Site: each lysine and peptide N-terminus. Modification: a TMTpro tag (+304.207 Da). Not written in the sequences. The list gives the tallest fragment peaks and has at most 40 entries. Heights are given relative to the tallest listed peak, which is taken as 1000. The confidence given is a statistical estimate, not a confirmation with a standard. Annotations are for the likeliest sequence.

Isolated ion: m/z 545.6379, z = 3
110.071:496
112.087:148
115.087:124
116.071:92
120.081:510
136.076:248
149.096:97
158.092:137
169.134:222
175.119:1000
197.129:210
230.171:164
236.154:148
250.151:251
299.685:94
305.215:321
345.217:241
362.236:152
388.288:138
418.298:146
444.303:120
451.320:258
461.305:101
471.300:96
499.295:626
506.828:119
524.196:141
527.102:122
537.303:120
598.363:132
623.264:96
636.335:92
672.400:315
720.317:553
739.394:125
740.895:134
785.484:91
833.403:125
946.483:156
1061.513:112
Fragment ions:
112.09: Imm-R-NH3
158.09: y1-NH3
175.12: y1
305.22: intact tag
345.22: b3(2+)
418.30: b1
506.83: b6(2+)
524.20: y4
623.26: y5
672.40: b3-NH3
720.32: y6
785.48: b4-NH3
833.40: y7
946.48: y8
1061.51: y9
Sequence: IRDLLPVMCDR - 0.99
Modified residues: only the fixed ones
Calculated mass: 1633.8969 Da
Explained intensity: 43%
Backbone bonds with an ion: 8 of 10
Organism: Homo sapiens
Order not fixed by the main ion series: M8-D10

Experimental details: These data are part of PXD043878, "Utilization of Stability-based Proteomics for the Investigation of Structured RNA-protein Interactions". Organism: Homo sapiens. Conditions of this sample: strain: LNCaP; material: nuclear lysate. The protein sample was treated with trypsin for digestion. Note that the data were acquired on Orbitrap Exploris 480 with HCD fragmentation.